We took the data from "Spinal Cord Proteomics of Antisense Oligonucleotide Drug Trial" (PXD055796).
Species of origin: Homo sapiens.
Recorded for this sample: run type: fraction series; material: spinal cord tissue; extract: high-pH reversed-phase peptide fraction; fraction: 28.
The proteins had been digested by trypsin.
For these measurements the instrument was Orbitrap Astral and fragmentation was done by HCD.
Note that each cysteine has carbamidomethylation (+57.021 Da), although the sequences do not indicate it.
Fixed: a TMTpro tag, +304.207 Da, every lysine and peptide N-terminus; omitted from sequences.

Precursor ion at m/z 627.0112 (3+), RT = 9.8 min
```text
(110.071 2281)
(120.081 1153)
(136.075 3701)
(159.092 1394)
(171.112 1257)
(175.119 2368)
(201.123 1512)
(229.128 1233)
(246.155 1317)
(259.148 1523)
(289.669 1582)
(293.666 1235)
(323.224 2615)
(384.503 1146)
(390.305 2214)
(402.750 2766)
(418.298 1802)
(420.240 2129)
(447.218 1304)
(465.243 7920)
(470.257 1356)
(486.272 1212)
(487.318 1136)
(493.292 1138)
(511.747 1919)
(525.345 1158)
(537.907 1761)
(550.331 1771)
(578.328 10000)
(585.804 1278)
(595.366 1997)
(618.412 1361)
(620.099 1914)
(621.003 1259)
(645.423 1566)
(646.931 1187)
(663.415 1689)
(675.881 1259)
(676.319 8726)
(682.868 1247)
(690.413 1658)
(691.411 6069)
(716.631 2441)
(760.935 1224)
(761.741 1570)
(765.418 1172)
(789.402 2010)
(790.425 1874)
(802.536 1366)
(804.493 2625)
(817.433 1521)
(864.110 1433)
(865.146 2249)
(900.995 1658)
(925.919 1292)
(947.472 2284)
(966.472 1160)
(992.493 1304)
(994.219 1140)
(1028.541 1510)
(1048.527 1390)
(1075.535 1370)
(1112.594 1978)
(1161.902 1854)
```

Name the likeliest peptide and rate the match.
#1 CLLLGAGTLGCNVAR - 0.99

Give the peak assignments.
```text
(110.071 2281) [?]
(120.081 1153) [?]
(136.075 3701) [?]
(159.092 1394) [?]
(171.112 1257) [?]
(175.119 2368) [y1+]
(201.123 1512) [?]
(229.128 1233) [y2-NH3+]
(246.155 1317) [y2+]
(259.148 1523) [?]
(289.669 1582) [?]
(293.666 1235) [?]
(323.224 2615) [?]
(384.503 1146) [?]
(390.305 2214) [?]
(402.750 2766) [?]
(418.298 1802) [?]
(420.240 2129) [?]
(447.218 1304) [?]
(465.243 7920) [b1+]
(470.257 1356) [?]
(486.272 1212) [?]
(487.318 1136) [?]
(493.292 1138) [?]
(511.747 1919) [?]
(525.345 1158) [?]
(537.907 1761) [?]
(550.331 1771) [a2+]
(578.328 10000) [b2+]
(585.804 1278) [y12-H2O++]
(595.366 1997) [?]
(618.412 1361) [?]
(620.099 1914) [?]
(621.003 1259) [prec-H2O+++]
(645.423 1566) [?]
(646.931 1187) [?]
(663.415 1689) [a3+]
(675.881 1259) [?]
(676.319 8726) [y6+]
(682.868 1247) [?]
(690.413 1658) [?]
(691.411 6069) [b3+]
(716.631 2441) [?]
(760.935 1224) [?]
(761.741 1570) [?]
(765.418 1172) [?]
(789.402 2010) [y7+]
(790.425 1874) [?]
(802.536 1366) [?]
(804.493 2625) [b4+]
(817.433 1521) [?]
(864.110 1433) [?]
(865.146 2249) [?]
(900.995 1658) [?]
(925.919 1292) [?]
(947.472 2284) [y9+]
(966.472 1160) [?]
(992.493 1304) [?]
(994.219 1140) [?]
(1028.541 1510) [?]
(1048.527 1390) [?]
(1075.535 1370) [y11+]
(1112.594 1978) [?]
(1161.902 1854) [?]
```

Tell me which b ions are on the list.
b1, b2, b3 and b4.